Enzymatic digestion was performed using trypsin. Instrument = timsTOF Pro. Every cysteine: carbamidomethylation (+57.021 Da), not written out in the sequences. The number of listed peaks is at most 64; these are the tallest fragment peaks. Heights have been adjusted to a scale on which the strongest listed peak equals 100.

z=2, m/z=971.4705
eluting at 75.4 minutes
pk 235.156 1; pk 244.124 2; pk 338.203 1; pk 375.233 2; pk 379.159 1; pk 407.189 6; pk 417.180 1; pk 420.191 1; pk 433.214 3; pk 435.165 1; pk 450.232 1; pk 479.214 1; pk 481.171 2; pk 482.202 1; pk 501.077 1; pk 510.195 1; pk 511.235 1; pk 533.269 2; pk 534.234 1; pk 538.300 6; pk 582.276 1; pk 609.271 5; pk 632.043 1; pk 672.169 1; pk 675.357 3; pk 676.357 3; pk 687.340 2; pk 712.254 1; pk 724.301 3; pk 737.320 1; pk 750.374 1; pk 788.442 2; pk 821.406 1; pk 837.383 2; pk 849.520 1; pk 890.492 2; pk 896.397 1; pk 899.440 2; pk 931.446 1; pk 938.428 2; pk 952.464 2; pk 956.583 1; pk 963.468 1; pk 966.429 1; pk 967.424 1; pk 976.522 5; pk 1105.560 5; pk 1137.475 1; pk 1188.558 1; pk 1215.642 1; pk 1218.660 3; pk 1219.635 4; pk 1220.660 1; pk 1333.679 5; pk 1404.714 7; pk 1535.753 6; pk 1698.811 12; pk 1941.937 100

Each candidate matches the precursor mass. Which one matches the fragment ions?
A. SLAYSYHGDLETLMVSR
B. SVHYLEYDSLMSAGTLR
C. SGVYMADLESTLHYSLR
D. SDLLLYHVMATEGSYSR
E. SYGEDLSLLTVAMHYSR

C, sequence SGVYMADLESTLHYSLR. The b and y ions that match come to 0 for A, 0 for B, 18 for C, 1 for D and 0 for E.

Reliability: 0.99
Interpreted peaks:
244.124 → b3
375.233 → y3
407.189 → b4
538.300 → y4
609.271 → b6
675.357 → y5
724.301 → b7
788.442 → y6
837.383 → b8
899.440 → y15(2+)
938.428 → a9
966.429 → b9
976.522 → y8
1105.560 → y9
1218.660 → y10
1333.679 → y11
1404.714 → y12
1535.753 → y13
1698.811 → y14
1941.937 → prec